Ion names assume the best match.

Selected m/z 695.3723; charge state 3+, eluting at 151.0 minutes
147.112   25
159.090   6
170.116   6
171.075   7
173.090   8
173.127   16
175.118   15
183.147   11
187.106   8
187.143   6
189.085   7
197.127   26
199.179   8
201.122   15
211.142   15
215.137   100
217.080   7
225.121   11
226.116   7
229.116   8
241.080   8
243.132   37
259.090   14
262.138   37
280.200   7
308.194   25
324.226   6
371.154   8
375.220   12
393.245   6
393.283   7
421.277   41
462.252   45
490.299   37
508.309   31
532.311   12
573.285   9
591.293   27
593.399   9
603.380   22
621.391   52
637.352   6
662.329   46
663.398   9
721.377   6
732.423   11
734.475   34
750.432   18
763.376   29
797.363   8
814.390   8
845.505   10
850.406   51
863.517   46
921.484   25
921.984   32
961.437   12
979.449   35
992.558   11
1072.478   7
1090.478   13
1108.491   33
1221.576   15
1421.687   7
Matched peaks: 147.11 y1 +K, 262.14 y2 +D, 375.22 y3 +L, 462.25 y4 +S, 591.29 y5 +E, 662.33 y6 +A, 763.38 y7 +T, 850.41 y8 +S, 979.45 y9 +E, 1108.49 y10 +E, 1221.58 y11 +L, 1421.69 y13 +SI, 921.48 y17++, 243.13 b2 +EI, 663.40 b6, 750.43 b7 +S, 863.52 b8 +I, 573.29 y5-H2O, 961.44 y9-H2O, 1090.48 y10-H2O, 225.12 b2-H2O, 532.31 b5-H2O, 732.42 b7-H2O, 845.51 b8-H2O, 215.14 a2, 171.08 int(ST-H2O), 173.09 int(TA), 173.13 int(LS-CO), 183.15 int(IP-CO), 189.09 int(ST), 201.12 int(LS), 211.14 int(IP), 217.08 int(ES), 229.12 int(LD), 241.08 int(EE-H2O), 259.09 int(EE), 308.19 int(IPP), 324.23 int(PLL), 421.28 int(IPPL), 508.31 int(PPLLS), 621.39 int(PPLLSI), 921.98 y17++ isotope
Match: EIPPLLSILEESTAESLDK
Confidence in the match: secure
Runners-up: none in contention
Modified residues: none
Precursor mass error: +0.7 ppm
Backbone bonds with an ion: 14 of 18
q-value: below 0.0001
Taxon: Sparus aurata
Residues the ladder does not order: E1-I2, P3-L6

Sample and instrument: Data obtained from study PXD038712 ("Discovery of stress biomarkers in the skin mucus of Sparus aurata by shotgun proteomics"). Organism of origin: Sparus aurata. Gilthead seabream were exposed to mild and more intense levels of different stressors (overcrowding, repeated net-handling, hypoxia) in triplicate tanks, with four fish per tank sampled. Skin mucus proteomes were profiled by shotgun proteomics to find minimally invasive stress biomarkers and stress-related pathway changes. Experimental condition: material: skin mucus; treatment: repeated net-handling. The peptides come from proteins digested with trypsin. Instrument: Q Exactive.